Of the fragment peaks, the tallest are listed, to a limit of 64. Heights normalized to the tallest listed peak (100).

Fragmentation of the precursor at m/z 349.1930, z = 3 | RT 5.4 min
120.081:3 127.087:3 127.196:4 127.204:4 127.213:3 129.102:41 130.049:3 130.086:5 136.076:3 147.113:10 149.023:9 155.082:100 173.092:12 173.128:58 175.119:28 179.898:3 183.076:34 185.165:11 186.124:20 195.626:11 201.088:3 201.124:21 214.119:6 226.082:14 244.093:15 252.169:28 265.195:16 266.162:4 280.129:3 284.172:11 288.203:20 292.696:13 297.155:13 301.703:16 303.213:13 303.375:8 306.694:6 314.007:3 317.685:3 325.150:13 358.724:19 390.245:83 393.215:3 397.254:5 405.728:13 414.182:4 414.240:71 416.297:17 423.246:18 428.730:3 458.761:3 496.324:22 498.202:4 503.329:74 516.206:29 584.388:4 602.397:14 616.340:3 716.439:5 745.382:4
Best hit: EAENVLSKR
Certainty: very strong
Not ruled out: nothing close
Modifications: none
Calculated monoisotopic mass: 1044.5564 Da
Precursor error: +0.8 ppm
Bond coverage: 8 of 8
Protein: Kelch-like protein 12 (klhl12, A0A2B4SW58)
Residues: 1184-1192
Organism: Stylophora pistillata
Neutral mass: 1044.557 Da
Residues the ladder does not order: none
Peak assignments: y3 at 390.245; y4 at 503.329; y7-H2O^2+ at 414.240; internal LS-CO at 173.128; b2-H2O at 183.076; y4^2+ at 252.169; y1 at 175.119; internal LS at 201.124; internal NV-CO at 186.124; y6^2+ at 358.724; y7^2+ at 423.246; y5^2+ at 301.703; internal EN at 244.093; y5 at 602.397; internal EN-H2O at 226.082; y2 at 303.213; y5-H2O^2+ at 292.696; a2 at 173.092; y3^2+ at 195.626; internal NV at 214.119; y6 at 716.439; y5-H2O at 584.388; y8^2+ at 458.761; b2 at 201.088

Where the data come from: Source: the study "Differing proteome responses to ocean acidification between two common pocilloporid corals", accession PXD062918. Taxon: Stylophora pistillata. The study asks how two pocilloporid corals, Stylophora pistillata and Pocillopora damicornis, adjust their proteomes to ocean acidification. Colonies were kept for about two months in seawater at control (~480 ppm), moderate (~940 ppm) or high (~2800 ppm) pCO2, and whole-body tissue was analysed by label-free quantitative proteomics with three or more replicates per species and treatment. Sample conditions: material: whole body tissue; treatment: seawater pCO2 ~480 ppm (control); time: 62 days; medium: seawater at 28 C; method: Q Exactive HF, label-free. Protease: trypsin. The data were collected using HCD fragmentation.